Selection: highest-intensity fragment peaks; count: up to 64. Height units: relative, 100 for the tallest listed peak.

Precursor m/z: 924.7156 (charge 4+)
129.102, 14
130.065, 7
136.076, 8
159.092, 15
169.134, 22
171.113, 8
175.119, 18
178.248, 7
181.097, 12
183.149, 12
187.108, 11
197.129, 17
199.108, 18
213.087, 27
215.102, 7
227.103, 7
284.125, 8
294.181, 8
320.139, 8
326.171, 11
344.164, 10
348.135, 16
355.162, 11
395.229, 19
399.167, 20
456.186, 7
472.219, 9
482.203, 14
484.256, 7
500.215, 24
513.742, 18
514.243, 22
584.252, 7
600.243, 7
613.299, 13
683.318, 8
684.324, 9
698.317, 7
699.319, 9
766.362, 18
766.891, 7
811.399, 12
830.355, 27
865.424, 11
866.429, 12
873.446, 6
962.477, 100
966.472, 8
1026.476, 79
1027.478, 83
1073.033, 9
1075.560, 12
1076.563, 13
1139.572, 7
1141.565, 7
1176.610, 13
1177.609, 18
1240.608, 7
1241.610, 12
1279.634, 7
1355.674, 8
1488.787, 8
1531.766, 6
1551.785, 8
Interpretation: IPDWTPTSEQLRNEKWYPTITIPVM(ox)VYMDR
Estimated confidence: possible, 55%
Alternatives: IPDWTPTSEQLRNEKWYPTITIPVMVYM(ox)DR (unlikely, 30%)
The peaks do not settle the modification site.
Organism: Prevotella intermedia; Precursor neutral mass: 3694.833 Da
Labelled peaks, assuming the first:
y1+ +R: 175.119
y4+ +YMD: 584.252
y5+ +V: 683.318
y6+ +M(ox): 830.355
y8+ +PV: 1026.476
y8++: 513.742
y9+ +I: 1139.572
y10+ +T: 1240.608
y13+ +PTI: 1551.785
y23+++: 962.477
b3+ +IPD: 326.171
b5+ +WT: 613.299
b7+ +PT: 811.399
b9+ +SE: 1027.478
b17++: 1073.033
y6-CH4SO+: 766.362
y7-CH4SO+: 865.424
y9-CH4SO+: 1075.560
y10-CH4SO+: 1176.610
a2+: 183.149
internal PV-CO: 169.134
internal TP-CO: 171.113
internal TP-H2O: 181.097
internal PV: 197.129
internal TP: 199.108
internal PD: 213.087
internal PVM(ox): 344.164
internal PDW: 399.167
internal PDWT: 500.215
internal PDWTPT: 698.317
Y immonium: 136.076
W immonium: 159.092
y8++ iso1: 514.243
y7-CH4SO+ iso1: 866.429
y9-CH4SO+ iso1: 1076.563
y10-CH4SO+ iso1: 1177.609

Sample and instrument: In terms of species, the sample is from Prevotella intermedia ATCC 25611 = DSM 20706. Recorded for this sample: strain: ATCC 25611. enzyme=trypsin. Tandem mass spectra were obtained on Orbitrap Fusion Lumos.